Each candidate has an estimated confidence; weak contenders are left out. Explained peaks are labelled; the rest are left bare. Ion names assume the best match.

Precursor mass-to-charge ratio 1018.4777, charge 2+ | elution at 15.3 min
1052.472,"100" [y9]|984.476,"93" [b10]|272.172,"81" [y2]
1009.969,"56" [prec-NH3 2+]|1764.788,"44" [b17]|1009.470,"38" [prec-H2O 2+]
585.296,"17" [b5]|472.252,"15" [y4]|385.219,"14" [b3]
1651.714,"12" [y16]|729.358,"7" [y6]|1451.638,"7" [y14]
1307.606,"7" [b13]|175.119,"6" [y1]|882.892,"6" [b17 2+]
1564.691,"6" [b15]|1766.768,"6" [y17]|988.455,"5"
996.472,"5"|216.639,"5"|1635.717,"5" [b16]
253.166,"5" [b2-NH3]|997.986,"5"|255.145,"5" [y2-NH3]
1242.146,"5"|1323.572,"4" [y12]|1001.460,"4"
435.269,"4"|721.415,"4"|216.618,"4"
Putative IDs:
1. LRDAEGAGVDGHEQEAEPR | very strong
Error: +2.6 ppm | Matched intensity: 93% | Bond coverage: 10 of 18 | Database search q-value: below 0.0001 | Order taken from the database: L1-R2, A4-E5, G6-A7, G8-D10, G11-E13, Q14-E15

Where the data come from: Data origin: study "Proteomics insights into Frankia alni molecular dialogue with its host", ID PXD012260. The origin of the sample is Frankia alni ACN14a. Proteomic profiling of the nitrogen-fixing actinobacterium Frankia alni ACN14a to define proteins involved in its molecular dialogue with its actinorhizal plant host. Recorded for this sample: strain: ACN14a. Enzymatic digestion was performed using trypsin. Acquired on Q Exactive.